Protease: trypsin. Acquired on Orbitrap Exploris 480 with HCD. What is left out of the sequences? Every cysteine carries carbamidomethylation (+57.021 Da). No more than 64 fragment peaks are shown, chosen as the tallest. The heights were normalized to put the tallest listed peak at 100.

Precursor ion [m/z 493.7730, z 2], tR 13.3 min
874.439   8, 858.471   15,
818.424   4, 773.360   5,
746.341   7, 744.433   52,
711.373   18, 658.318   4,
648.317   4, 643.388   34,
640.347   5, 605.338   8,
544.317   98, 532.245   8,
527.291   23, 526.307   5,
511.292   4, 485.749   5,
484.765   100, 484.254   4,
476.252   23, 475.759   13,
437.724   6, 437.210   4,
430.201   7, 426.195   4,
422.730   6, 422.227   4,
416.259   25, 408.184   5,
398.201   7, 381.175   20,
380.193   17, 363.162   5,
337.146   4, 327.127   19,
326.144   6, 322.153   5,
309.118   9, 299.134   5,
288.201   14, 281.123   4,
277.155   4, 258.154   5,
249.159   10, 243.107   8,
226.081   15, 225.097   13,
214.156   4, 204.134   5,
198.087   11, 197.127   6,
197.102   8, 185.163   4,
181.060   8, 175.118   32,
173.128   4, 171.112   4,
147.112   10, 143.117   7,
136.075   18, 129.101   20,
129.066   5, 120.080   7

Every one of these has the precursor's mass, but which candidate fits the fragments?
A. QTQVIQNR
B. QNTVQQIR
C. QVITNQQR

Option B.

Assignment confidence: 99%
Assignments:
  175.118 y1 +R
  288.201 y2 +I
  416.259 y3 +Q
  544.317 y4 +Q
  643.388 y5 +V
  744.433 y6 +T
  858.471 y7 +N
  243.107 b2 +QN
  526.307 y4-H2O
  527.291 y4-NH3
  225.097 b2-H2O
  226.081 b2-NH3
  326.144 b3-H2O
  327.127 b3-NH3
  426.195 b4-NH3
  484.765 precursor-H2O++